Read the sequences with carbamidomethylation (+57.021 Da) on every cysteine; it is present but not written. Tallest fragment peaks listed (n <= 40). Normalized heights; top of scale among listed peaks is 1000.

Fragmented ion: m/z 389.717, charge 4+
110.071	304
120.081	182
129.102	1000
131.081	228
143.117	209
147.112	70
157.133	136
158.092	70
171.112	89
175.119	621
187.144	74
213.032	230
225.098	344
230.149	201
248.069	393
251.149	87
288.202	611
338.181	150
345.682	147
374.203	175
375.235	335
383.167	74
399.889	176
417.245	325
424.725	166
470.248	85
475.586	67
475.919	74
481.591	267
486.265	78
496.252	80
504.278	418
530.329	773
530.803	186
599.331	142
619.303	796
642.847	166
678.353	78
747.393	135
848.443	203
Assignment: IGTSHLVTKDESIR (99%)
Cleavages seen: 12 of 13
Observed mass: 1554.839 Da
Assignments: 619.303 -> y5 | 175.119 -> y1 | 288.202 -> y2 | 504.278 -> y4 | 225.098 -> int(SH) | 375.235 -> y3 | 110.071 -> imm(H) | 481.591 -> y13+++ | 143.117 -> a2 | 848.443 -> y7 | 230.149 -> int(TK) | 530.803 -> y9++ | 399.889 -> y10+++ | 374.203 -> y6++ | 424.725 -> y7++ | 642.847 -> y11++ | 338.181 -> int(SHL) | 599.331 -> y10++ | 747.393 -> y6 | 171.112 -> b2 | 251.149 -> int(HL) | 496.252 -> b5 | 486.265 -> y4-H2O | 383.167 -> int(GTSH) | 158.092 -> y1-NH3

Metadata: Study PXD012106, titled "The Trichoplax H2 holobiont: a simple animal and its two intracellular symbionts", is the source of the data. The sample analysed here came from Trichoplax sp. H2. Conditions of this sample: material: whole animals. Digested with trypsin. Spectra were recorded on Q Exactive using HCD fragmentation.